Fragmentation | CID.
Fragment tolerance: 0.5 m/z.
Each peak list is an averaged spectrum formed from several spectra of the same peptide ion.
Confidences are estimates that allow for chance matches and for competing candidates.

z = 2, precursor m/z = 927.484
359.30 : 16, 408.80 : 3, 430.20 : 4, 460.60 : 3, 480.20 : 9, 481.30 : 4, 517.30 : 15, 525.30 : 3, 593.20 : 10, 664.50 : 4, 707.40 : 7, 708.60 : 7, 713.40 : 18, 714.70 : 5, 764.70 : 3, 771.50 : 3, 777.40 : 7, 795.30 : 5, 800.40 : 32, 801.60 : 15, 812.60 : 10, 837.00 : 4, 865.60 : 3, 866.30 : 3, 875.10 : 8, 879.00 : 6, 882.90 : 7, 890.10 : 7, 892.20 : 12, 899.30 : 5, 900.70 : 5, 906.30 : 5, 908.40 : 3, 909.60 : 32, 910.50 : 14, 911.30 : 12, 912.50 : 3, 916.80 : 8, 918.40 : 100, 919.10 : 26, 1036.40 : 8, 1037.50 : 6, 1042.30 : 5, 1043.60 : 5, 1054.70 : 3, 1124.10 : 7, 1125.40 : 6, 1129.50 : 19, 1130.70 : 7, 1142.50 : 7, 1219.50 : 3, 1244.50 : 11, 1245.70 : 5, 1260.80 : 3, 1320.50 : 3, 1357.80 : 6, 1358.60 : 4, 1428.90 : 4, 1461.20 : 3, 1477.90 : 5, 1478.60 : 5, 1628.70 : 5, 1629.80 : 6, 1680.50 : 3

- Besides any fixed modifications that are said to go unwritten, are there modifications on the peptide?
  Nope.

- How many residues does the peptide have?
  Its length is 18 residues.

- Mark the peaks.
  parent-H2O 2+ 918.40, y8 800.40, y11 1129.50, y7 713.40, y3 359.30, y5 517.30, y8 isotope 801.60, y12 1244.50, b8 812.60, b6-NH3 593.20, b5-NH3 480.20, b10-H2O 1036.40, y11 isotope 1130.70, b7-H2O 707.40, y13 1357.80, b15-H2O 1477.90, b15-NH3 1478.60, b8-NH3 795.30, y12 isotope 1245.70, y14 1428.90, y4 430.20, b5-NH3 isotope 481.30, b10 1054.70, y15 2+ 771.50, b9-NH3 908.40

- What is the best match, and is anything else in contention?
  - QPSIALDSLESPVSAPSR, 0.99

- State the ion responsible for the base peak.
  The peak at m/z 918.40 is assigned to parent-H2O 2+, which represents the whole peptide after loss of water.

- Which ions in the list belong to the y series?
  y3, y4, y5, y7, y8, y11, y12, y13, y14 and y15.

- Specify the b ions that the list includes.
  b8 and b10.